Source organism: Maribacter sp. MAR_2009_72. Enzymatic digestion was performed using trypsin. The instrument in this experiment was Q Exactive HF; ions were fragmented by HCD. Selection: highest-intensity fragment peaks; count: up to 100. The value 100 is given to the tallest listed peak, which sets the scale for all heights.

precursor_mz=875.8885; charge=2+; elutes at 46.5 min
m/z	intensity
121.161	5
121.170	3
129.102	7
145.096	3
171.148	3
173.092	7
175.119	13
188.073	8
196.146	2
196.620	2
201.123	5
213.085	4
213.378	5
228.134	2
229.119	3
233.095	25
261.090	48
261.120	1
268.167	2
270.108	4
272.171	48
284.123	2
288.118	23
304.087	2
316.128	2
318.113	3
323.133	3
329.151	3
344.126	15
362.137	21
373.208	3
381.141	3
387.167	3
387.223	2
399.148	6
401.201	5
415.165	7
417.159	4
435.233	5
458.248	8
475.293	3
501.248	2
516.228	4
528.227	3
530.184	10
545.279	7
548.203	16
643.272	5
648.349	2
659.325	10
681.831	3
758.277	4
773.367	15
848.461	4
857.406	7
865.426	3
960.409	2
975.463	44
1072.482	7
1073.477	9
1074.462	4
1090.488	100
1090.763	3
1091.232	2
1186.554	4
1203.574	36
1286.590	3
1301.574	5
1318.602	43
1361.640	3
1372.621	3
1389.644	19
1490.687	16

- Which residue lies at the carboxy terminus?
  R = arginine.

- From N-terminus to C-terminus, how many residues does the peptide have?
  The peptide is 15 residues long.

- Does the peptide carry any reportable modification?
  None to report.

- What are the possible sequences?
  METADIDTTNNSWPR
Assignment confidence: very strong

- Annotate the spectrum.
  y1 = 175.119, y2 = 272.171, y3 = 458.248, y4 = 545.279, y5 = 659.325, y6 = 773.367, y8 = 975.463, y9 = 1090.488, y10 = 1203.574, y11 = 1318.602, y12 = 1389.644, y13 = 1490.687, b2 = 261.090, b3 = 362.137, b5 = 548.203, y9-18 = 1072.482, y10-17 = 1186.554, y11-17 = 1301.574, y12-17 = 1372.621, b3-18 = 344.126, b4-18 = 415.165, b6-18 = 643.272, a2 = 233.095, internal TA-28 = 145.096, internal TA = 173.092, internal DI-28 = 201.123, internal DI = 229.119, internal TAD-18 = 270.108, internal TAD = 288.118, internal TADI = 401.201, internal ETAD = 417.159

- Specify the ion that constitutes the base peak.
  The ion observed at m/z 1090.488 is y9. It represents the last 9 residues (DTTNNSWPR), charge 1+.

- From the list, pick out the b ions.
  b2, b3 and b5.

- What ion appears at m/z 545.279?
  The ion y4 accounts for m/z 545.279: the last 4 residues (SWPR), charge 1+.

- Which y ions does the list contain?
  y1, y2, y3, y4, y5, y6, y8, y9, y10, y11, y12 and y13.